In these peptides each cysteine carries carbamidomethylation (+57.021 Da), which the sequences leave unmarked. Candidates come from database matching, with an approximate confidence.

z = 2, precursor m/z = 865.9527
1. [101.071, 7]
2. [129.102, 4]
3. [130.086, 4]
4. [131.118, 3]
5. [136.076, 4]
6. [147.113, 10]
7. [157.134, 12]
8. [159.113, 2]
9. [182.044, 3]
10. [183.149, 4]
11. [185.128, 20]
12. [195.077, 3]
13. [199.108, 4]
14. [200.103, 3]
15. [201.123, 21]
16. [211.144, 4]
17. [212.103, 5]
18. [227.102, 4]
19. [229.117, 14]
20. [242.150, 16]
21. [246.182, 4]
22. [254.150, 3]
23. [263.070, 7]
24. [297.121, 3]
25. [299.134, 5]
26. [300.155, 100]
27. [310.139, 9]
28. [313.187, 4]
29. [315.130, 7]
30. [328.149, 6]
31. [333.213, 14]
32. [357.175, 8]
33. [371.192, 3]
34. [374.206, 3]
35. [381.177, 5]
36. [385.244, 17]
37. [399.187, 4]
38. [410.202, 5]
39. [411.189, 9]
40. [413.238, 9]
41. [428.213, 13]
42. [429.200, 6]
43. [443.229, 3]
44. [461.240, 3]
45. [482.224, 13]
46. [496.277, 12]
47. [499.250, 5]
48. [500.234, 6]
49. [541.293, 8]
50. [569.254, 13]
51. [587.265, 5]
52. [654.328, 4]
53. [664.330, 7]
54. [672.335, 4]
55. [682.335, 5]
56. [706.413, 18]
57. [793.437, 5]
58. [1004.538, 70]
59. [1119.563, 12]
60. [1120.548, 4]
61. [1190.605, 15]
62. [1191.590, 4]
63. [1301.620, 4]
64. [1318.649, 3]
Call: LADLQADPNSPLYSVK - very high, 99%
Mods: none
Theoretical neutral mass: 1729.8887 Da
Precursor error: +1.3 ppm
Explained intensity: 76%
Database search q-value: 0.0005
Source protein: ATP-dependent RNA helicase DBP5 (DASC09_036090, A0AAV5QP97)
Position in protein: 81-96
Neutral mass: 1729.891 Da
Stretches of unproven order: L1-A2, P8-N9, P11-L12
Assigned peaks: 101.071 -> immonium Q, 129.102 -> y1-H2O, 130.086 -> y1-NH3, 136.076 -> immonium Y, 147.113 -> y1, 157.134 -> a2, 183.149 -> PL-CO internal, 185.128 -> b2, 200.103 -> QA internal, 201.123 -> DL-CO internal, 211.144 -> PL internal, 212.103 -> PN internal, 229.117 -> DL internal, 242.150 -> LQ internal, 246.182 -> y2, 299.134 -> PNS internal, 300.155 -> b3, 313.187 -> LQA internal, 315.130 -> QAD internal, 333.213 -> y3, 357.175 -> DLQ internal, 374.206 -> PLY internal, 385.244 -> a4, 413.238 -> b4, 428.213 -> ADLQ internal, 461.240 -> SPLY internal, 496.277 -> y4, 541.293 -> b5, 672.335 -> PNSPLY internal, 706.413 -> y6, 793.437 -> y7, 1004.538 -> y9, 1119.563 -> y10, 1190.605 -> y11, 1301.620 -> y12-NH3, 1318.649 -> y12

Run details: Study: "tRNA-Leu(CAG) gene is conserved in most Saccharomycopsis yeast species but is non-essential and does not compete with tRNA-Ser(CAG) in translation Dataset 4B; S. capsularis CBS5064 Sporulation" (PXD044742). The sample comes from Saccharomycopsis capsularis. The study asks whether the conserved tRNA-Leu(CAG) gene of Saccharomycopsis yeasts causes CUG codons to be read as leucine as well as serine, particularly in meiosis and sporulation genes. This dataset holds shotgun proteomics of sporulating Saccharomycopsis capsularis strain CBS 5064 cultures, searched for CUG-site amino acid identity. Conditions of this sample: strain: CBS 5064; material: cells; treatment: sporulation conditions; medium: YM agar; time: 24 days at 25 °C. Proteins were subjected to digestion with trypsin. The spectra were recorded on Q Exactive. Peaks come from MaxQuant's processed lists, in which most multiply charged fragments are given as 1+.